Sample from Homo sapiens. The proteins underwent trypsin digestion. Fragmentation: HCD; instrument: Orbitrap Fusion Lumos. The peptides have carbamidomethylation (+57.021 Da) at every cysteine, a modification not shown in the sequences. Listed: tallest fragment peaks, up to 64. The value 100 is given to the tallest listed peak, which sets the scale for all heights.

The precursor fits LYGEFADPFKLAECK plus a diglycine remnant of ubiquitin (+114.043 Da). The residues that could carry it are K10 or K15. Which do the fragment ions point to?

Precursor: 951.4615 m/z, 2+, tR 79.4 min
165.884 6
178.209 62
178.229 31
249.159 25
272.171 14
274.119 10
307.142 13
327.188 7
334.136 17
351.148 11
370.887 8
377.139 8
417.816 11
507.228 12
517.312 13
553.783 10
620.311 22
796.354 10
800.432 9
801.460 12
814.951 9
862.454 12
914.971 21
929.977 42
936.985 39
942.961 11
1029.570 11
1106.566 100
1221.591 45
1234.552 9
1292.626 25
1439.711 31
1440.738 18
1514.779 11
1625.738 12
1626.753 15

The modification is located at K10, i.e. LYGEFADPFK[+114.0429]LAECK. The ions y(2) at 307.142, y(4) at 507.228 and y(5) at 620.311 fit K10 and not K15.

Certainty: 0.99
Fragment matches: 1106.566 y(8) | 1221.591 y(9) | 1439.711 y(11) | 1292.626 y(10) | 249.159 a(2) | 620.311 y(5) | 1626.753 y(13) M+1 | 307.142 y(2) | 1625.738 y(13) | 507.228 y(4) | 862.454 y(6) | 942.961 p-NH3++ | 796.354 b(7) | 553.783 y(8)++ | 800.432 internal PFK[+114.0429]LAE